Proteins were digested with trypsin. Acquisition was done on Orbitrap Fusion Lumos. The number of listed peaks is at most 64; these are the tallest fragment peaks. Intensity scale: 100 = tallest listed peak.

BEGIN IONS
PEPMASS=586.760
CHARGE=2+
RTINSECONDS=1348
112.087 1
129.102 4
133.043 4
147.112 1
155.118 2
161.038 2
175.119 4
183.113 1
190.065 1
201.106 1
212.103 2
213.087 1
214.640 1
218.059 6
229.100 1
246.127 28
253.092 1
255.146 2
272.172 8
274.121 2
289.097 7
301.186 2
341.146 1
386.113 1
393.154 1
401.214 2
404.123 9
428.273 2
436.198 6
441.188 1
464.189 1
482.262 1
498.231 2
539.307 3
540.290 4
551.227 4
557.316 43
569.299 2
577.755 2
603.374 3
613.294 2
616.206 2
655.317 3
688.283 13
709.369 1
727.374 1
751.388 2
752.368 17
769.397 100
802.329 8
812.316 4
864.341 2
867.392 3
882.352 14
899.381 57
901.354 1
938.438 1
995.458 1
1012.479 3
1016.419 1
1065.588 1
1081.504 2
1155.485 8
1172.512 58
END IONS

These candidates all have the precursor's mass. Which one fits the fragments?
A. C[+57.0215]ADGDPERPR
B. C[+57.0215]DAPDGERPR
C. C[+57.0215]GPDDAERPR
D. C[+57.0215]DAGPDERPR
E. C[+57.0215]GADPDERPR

Answer: E (C[+57.0215]GADPDERPR).

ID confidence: confident
Assigned peaks: y1 at 175.119 | y2 at 272.172 | y3 at 428.273 | y4 at 557.316 | y6 at 769.397 | y9 at 1012.479 | b2 at 218.059 | b3 at 289.097 | b4 at 404.123 | b6 at 616.206 | b8 at 901.354 | y2-NH3 at 255.146 | y4-H2O at 539.307 | y4-NH3 at 540.290 | y5-NH3 at 655.317 | y6-H2O at 751.388 | y6-NH3 at 752.368 | y7-NH3 at 867.392 | y8-NH3 at 938.438 | y9-NH3 at 995.458 | y9-NH3(2+) at 498.231 | b4-H2O at 386.113 | a1 at 133.043 | a2 at 190.065 | p-H2O(2+) at 577.755 | p at 1172.512 | int DP at 213.087 | int GADP at 341.146 | imm R-NH3 at 112.087